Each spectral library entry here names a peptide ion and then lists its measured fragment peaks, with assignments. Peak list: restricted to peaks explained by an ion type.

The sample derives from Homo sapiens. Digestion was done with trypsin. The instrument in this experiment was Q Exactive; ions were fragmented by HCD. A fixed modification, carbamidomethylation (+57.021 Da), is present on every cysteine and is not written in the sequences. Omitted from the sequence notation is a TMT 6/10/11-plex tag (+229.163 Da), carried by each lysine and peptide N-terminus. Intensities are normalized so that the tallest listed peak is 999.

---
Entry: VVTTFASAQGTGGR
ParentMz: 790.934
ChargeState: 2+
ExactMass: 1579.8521
data:
  - [112.087, 50, "imm R-NH3"]
  - [120.081, 83, "imm F"]
  - [158.092, 146, "y1-NH3"]
  - [175.119, 197, "y1"]
  - [215.114, 50, "y2-NH3"]
  - [230.170, 999, "intact tag"]
  - [272.135, 96, "y3-NH3"]
  - [289.162, 55, "y3"]
  - [301.244, 509, "a1"]
  - [329.239, 679, "b1"]
  - [373.184, 44, "y4-NH3"]
  - [390.209, 45, "y4"]
  - [400.313, 92, "a2"]
  - [428.307, 358, "b2"]
  - [430.205, 82, "y5-NH3"]
  - [447.231, 101, "y5"]
  - [529.356, 158, "b3"]
  - [558.263, 74, "y6-NH3"]
  - [575.291, 48, "y6"]
  - [612.393, 95, "b4-H2O"]
  - [630.404, 232, "b4"]
  - [646.327, 58, "y7"]
  - [733.360, 115, "y8"]
  - [749.478, 51, "a5"]
  - [759.460, 69, "b5-H2O"]
  - [777.473, 203, "b5"]
  - [781.930, 81, "parent-H2O^2"]
  - [804.397, 152, "y9"]
  - [848.509, 188, "b6"]
  - [917.532, 73, "b7-H2O"]
  - [935.541, 170, "b7"]
  - [951.465, 165, "y10"]
  - [988.568, 69, "b8-H2O"]
  - [1006.579, 57, "b8"]
  - [1052.512, 192, "y11"]
  - [1134.642, 55, "b9"]
  - [1135.549, 43, "y12-H2O"]
  - [1153.561, 459, "y12"]
  - [1234.616, 62, "y13-H2O"]
  - [1252.629, 570, "y13"]
How sure: 0.99

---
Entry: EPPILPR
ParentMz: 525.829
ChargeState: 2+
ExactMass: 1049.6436
data:
  - [112.087, 26, "imm R-NH3"]
  - [158.092, 51, "y1-NH3"]
  - [175.119, 168, "y1"]
  - [183.149, 33, "PI-CO internal"]
  - [195.113, 18, "PP internal"]
  - [211.144, 24, "PI internal"]
  - [230.170, 345, "intact tag"]
  - [255.145, 272, "y2-NH3"]
  - [272.172, 141, "y2"]
  - [298.200, 46, "y5^2"]
  - [308.197, 106, "PPI internal"]
  - [324.228, 17, "PIL internal"]
  - [331.218, 292, "a1"]
  - [346.727, 49, "y6^2"]
  - [359.213, 490, "b1"]
  - [368.230, 36, "y3-NH3"]
  - [385.256, 39, "y3"]
  - [421.282, 188, "PPIL internal"]
  - [456.267, 206, "b2"]
  - [498.341, 20, "y4"]
  - [516.825, 30, "parent-H2O^2"]
  - [553.320, 21, "b3"]
  - [595.394, 112, "y5"]
  - [638.409, 122, "a4"]
  - [666.404, 340, "b4"]
  - [675.420, 98, "y6-NH3"]
  - [692.447, 999, "y6"]
  - [751.494, 56, "a5"]
  - [779.489, 155, "b5"]
How sure: 0.99

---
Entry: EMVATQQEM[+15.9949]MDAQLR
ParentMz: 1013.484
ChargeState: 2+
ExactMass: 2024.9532
data:
  - [158.092, 82, "y1-NH3"]
  - [175.119, 455, "y1"]
  - [200.103, 107, "AQ internal"]
  - [230.170, 462, "intact tag"]
  - [240.097, 43, "QE-H2O internal"]
  - [258.109, 41, "QE internal"]
  - [271.176, 111, "y2-NH3"]
  - [288.203, 69, "y2"]
  - [331.218, 316, "a1"]
  - [359.213, 733, "b1"]
  - [399.236, 57, "y3-NH3"]
  - [462.259, 213, "a2"]
  - [470.273, 67, "y4-NH3"]
  - [487.299, 999, "y4"]
  - [490.254, 815, "b2"]
  - [561.328, 228, "a3"]
  - [589.323, 562, "b3"]
  - [602.326, 69, "y5"]
  - [632.365, 81, "a4"]
  - [660.360, 372, "b4"]
  - [733.367, 81, "y6"]
  - [733.411, 50, "a5"]
  - [743.397, 74, "b5-H2O"]
  - [761.409, 184, "b5"]
  - [816.405, 82, "y7-CH4SO"]
  - [889.467, 136, "b6"]
  - [1017.528, 54, "b7"]
  - [1146.569, 77, "b8"]
  - [1302.611, 58, "y11-CH4SO"]
  - [1373.648, 106, "y12-CH4SO"]
How sure: 0.95